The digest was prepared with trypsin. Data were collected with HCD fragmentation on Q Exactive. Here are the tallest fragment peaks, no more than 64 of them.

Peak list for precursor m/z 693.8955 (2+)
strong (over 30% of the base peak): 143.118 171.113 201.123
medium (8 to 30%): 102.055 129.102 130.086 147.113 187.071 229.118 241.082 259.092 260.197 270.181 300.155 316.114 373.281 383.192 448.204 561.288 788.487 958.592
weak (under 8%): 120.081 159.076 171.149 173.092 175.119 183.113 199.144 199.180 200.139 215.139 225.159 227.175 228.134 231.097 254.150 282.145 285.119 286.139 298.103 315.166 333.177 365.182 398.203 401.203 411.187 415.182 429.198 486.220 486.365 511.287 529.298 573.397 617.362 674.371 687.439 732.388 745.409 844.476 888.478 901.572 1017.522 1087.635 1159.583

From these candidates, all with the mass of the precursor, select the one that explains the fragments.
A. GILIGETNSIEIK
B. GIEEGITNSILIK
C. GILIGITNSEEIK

B, which is GIEEGITNSILIK.

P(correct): 0.99
What each peak is: y1 (147.113) | y2 (260.197) | y3 (373.281) | y4 (486.365) | y5 (573.397) | y6 (687.439) | y7 (788.487) | y8 (901.572) | y9 (958.592) | y10 (1087.635) | b2 (171.113) | b3 (300.155) | b4 (429.198) | b5 (486.220) | y1-H2O (129.102) | y1-NH3 (130.086) | b3-H2O (282.145) | b4-H2O (411.187) | a2 (143.118) | a4 (401.203) | internal EG-CO (159.076) | internal SI-H2O (183.113) | internal EG (187.071) | internal IL-CO (199.180) | internal SI (201.123) | internal IT (215.139) | internal IL (227.175) | internal EE-CO (231.097) | internal EE-H2O (241.082) | internal EE (259.092) | internal EEG-H2O (298.103) | internal NSI (315.166) | internal EEG (316.114) | E immonium (102.055)